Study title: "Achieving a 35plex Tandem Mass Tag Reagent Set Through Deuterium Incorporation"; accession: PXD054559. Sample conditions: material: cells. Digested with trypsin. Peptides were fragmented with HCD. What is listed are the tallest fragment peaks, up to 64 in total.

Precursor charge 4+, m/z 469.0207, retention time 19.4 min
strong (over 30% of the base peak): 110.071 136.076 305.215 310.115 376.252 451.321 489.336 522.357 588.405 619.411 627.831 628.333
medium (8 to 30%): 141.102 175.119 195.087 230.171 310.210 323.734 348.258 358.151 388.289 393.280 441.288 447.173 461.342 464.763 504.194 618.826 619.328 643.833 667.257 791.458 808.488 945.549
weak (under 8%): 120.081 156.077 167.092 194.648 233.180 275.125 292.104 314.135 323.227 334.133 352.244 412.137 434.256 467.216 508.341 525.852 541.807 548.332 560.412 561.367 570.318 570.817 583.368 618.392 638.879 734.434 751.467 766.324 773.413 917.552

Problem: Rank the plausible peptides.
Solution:
#1 [TMTpro]-ALVYGHHGDPAK[TMTpro]	0.99

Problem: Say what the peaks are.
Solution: 489.34 [b2] | 451.32 [y1] | 110.07 [imm. H] | 376.25 [b1] | 136.08 [imm. Y] | 628.33 [b9^2+i] | 619.41 [y3] | 627.83 [b9^2] | 310.12 [int. HGD] | 305.22 [whole tag] | 588.41 [b3] | 522.36 [y2] | 195.09 [int. GH] | 358.15 [int. YGH] | 808.49 [b5] | 310.21 [y3^2] | 348.26 [a1] | 791.46 [y5] | 461.34 [a2] | 447.17 [int. HHGD] | 618.83 [b9-18^2] | 945.55 [b6] | 464.76 [y6^2] | 917.55 [a6] | 167.09 [int. GH-28] | 570.82 [b8^2+i] | 560.41 [a3] | 570.32 [b8^2] | 275.13 [int. HH] | 751.47 [b4] | 734.43 [y4] | 541.81 [b7^2]